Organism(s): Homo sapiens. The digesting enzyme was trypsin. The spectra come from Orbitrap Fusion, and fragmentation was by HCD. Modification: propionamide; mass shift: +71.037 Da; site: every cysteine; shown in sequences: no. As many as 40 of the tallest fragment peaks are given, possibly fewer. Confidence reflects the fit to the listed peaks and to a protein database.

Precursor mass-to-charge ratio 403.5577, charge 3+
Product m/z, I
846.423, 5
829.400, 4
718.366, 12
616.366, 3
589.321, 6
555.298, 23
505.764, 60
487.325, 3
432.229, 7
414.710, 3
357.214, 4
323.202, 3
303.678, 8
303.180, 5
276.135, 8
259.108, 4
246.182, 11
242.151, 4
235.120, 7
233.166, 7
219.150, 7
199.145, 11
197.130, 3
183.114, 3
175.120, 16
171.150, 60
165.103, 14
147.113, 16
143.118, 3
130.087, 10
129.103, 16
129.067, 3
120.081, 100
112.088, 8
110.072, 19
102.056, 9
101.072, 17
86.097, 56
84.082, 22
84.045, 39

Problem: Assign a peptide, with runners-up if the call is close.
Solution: VVFQEFRQR (99%)

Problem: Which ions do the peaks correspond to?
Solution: 175.120 is y1+; 303.180 is y2+; 303.678 is y4++; 432.229 is y6++; 505.764 is y7++; 555.298 is y8++; 199.145 is b2+; 589.321 is y4-NH3+; 718.366 is y5-NH3+; 846.423 is y6-NH3+; 171.150 is a2+; 276.135 is internal-FQ; 84.045 is imm(E-H2O); 101.072 is imm(Q); 102.056 is imm(E); 112.088 is imm(R-NH3); 120.081 is imm(F)

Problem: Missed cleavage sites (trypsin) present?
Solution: missed=1; after R7.

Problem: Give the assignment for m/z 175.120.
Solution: m/z: 175.120 | Ion: y1+ | Description: the last residue (R), charge 1+